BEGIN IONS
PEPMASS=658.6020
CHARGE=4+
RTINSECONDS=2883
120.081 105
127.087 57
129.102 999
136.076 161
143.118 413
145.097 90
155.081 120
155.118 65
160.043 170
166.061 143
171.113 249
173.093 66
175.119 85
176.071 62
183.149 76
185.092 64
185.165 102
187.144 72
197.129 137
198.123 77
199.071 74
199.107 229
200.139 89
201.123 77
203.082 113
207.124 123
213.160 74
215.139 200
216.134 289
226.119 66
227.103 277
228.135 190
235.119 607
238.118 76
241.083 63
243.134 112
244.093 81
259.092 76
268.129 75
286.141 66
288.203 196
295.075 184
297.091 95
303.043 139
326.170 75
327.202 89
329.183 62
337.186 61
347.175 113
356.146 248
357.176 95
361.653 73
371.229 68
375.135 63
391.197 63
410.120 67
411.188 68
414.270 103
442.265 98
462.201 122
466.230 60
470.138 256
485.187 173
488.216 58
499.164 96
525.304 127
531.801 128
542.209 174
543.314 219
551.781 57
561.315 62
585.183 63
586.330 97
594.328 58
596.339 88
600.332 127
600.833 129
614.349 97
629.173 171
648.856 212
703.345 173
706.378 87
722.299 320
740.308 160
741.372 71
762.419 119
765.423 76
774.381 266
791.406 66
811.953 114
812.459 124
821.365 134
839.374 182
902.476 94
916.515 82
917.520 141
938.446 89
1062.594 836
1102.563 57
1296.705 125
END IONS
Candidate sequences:
1) AVPEEEGPTVVLNPHPSLGYKEIR, fairly high
PTMs: none; Molecular formula: C118H187N31O37; Error: +3.2 ppm; Intensity explained: 28%; Backbone bonds with an ion: 9 of 23; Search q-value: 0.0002; Taxon: Homo sapiens; Observed mass: 2630.379 Da; Specificity: one end was not made by the enzyme; Order not fixed by the main ion series: A1-V2, P3-V10, L12-N13, P16-L18, G19-E22
Peak assignments: 136.076 (Y immonium) | 143.118 (a2) | 171.113 (b2) | 175.119 (y1) | 288.203 (y2) | 326.170 (internal VPE) | 327.202 (internal VLN) | 356.146 (internal PEE) | 371.229 (internal KEI) | 485.187 (internal PEEE) | 531.801 (y9²⁺) | 542.209 (internal PEEEG) | 600.332 (y10²⁺) | 600.833 (y10²⁺ M+1) | 648.856 (y11²⁺) | 762.419 (y13²⁺) | 765.423 (y6) | 811.953 (y14²⁺) | 812.459 (y14²⁺ M+1) | 1062.594 (y9) | 1296.705 (y11)

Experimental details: Derived from Homo sapiens. Conditioned medium collected 24 h after 10 µM forskolin stimulation; 10 kDa filtrate peptides desalted by C18 and SCX STAGE tips; nano-LC on Poroshell C18 (95 min gradient), Orbitrap HF-X, data-dependent top-15 HCD. Sample conditions: material: organoid conditioned medium; treatment: forskolin; dose: 10 µM; time: 24 h secretion after 5 days differentiation; extract: 10 kDa filtrate, endogenous peptides. Proteins were digested with trypsin. Fragmented using HCD.